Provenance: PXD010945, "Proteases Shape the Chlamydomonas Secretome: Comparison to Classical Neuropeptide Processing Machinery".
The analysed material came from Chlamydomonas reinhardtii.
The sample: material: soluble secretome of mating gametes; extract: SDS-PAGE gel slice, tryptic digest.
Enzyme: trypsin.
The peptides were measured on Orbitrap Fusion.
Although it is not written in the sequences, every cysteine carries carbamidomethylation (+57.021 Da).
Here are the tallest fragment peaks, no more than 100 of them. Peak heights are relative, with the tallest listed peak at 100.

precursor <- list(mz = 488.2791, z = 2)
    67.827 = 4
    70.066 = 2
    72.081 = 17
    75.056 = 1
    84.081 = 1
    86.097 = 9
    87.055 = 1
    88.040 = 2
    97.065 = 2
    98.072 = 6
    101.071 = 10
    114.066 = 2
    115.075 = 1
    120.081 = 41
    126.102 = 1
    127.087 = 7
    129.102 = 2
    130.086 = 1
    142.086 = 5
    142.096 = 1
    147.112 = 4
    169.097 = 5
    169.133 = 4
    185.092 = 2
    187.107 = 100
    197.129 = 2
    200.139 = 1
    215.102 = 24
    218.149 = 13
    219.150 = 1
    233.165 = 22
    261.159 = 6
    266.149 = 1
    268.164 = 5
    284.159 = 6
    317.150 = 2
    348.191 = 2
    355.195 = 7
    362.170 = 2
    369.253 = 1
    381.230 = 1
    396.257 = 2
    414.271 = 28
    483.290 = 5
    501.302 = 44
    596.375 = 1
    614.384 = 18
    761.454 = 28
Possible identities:
1) DVFISPVAK [0.99]
Modifications: none | Formula: C46H74N10O13 | Calculated monoisotopic mass: 974.5437 Da | Share of listed intensity explained: 89% | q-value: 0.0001 | Source protein: Porphobilinogen deaminase, chloroplastic (CHLRE_16g663900v5, A8JFB1) | Neutral mass: 974.544 Da | Order taken from the database: D1-V2, P6-V7
Ions assigned: 70.066 (immonium P), 72.081 (immonium V), 84.081 (immonium K-NH3), 86.097 (immonium L/I), 88.040 (a1), 120.081 (immonium F), 129.102 (y1-H2O), 130.086 (y1-NH3), 147.112 (y1), 169.133 (int(PV-CO)), 185.092 (int(SP)), 187.107 (a2), 197.129 (int(PV)), 200.139 (y2-H2O), 215.102 (b2), 218.149 (y2), 233.165 (int(FI-CO)), 261.159 (int(FI)), 266.149 (int(SPV-H2O)), 268.164 (int(PVA)), 284.159 (int(SPV)), 348.191 (int(FIS)), 355.195 (int(SPVA)), 362.170 (b3), 381.230 (y7 2+), 396.257 (y4-H2O), 414.271 (y4), 483.290 (y5-H2O), 501.302 (y5), 596.375 (y6-H2O), 614.384 (y6), 761.454 (y7)